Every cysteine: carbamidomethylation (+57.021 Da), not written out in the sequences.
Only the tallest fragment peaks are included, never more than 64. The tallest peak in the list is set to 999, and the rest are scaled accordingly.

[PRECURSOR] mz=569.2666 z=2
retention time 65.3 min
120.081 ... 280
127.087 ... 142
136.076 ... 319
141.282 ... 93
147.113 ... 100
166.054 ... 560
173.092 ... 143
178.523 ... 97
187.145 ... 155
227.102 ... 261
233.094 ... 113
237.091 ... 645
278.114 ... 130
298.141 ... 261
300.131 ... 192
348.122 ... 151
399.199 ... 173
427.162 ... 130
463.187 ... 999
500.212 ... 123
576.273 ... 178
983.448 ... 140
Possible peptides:
1) YNGQVLPEAM[Oxidation], confident
Calculated monoisotopic mass: 1136.5172 Da
Precursor mass error: +1.3 ppm
Cleavages seen: 4 of 9
Protein: Vitellogenin (RvY_01073-1, A0A1D1UL42)
Position in protein: 1652-1661
Organism: Ramazzottius varieornatus
Measured neutral mass: 1136.519 Da
Peptide ends: one end was not made by the enzyme
Peak assignments: 166.054 y1 | 237.091 y2 | 576.273 y5 | 278.114 b2 | 173.092 y2-CH4SO | 348.122 y3-H2O | 227.102 int. PE | 298.141 int. PEA | 300.131 int. NGQ | 399.199 int. NGQV | 136.076 immonium Y

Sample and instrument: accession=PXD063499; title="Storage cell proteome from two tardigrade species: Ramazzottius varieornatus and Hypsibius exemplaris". The study covers Ramazzottius varieornatus and Hypsibius exemplaris. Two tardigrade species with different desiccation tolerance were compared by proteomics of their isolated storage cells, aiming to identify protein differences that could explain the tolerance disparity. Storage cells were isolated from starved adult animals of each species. Storage cells from 100 starved adults per replicate isolated in HBSS, filtered (35 µm), processed with iST kit (lysis, trypsin digestion); nanoLC C18 120 min gradient, Orbitrap Exploris 480 with FAIMS (CV -45/-60), DDA HCD. Sample details: material: storage cells; treatment: starved 48 h. Proteins were cut into peptides with trypsin. Data were collected with HCD fragmentation on Orbitrap Exploris 480.